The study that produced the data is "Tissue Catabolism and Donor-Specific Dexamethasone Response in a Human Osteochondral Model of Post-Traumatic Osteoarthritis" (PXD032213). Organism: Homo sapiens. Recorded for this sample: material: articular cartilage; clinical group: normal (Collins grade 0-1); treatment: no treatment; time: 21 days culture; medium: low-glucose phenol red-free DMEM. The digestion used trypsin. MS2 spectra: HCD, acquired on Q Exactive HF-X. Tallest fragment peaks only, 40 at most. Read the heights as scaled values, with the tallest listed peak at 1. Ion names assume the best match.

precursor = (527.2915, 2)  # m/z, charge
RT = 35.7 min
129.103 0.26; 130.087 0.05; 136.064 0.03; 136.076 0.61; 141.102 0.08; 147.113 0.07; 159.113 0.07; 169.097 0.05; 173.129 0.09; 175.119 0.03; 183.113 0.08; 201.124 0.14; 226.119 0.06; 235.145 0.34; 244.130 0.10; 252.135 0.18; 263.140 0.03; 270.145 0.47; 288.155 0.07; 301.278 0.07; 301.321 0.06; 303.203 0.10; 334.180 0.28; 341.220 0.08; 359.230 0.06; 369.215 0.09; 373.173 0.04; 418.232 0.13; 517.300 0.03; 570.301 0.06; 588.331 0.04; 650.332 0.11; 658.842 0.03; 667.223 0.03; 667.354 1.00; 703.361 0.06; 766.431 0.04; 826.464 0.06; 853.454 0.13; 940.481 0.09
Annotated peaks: int. PA-CO at 141.102, int. PA at 169.097, a2 at 173.129, y1 at 175.119, b2-H2O at 183.113, b2 at 201.124, b3-H2O at 270.145, b3 at 288.155, y6++ at 334.180, b4-H2O at 369.215, y5 at 570.301, y6-NH3 at 650.332, y6 at 667.354, y8 at 853.454, y9 at 940.481
Likeliest peptide: ISSVPAINN(-nh3)R
ID confidence: 35%
Alternative assignments: ISSVPAIN(-nh3)NR, probability 35%
Observed mass: 1052.568 Da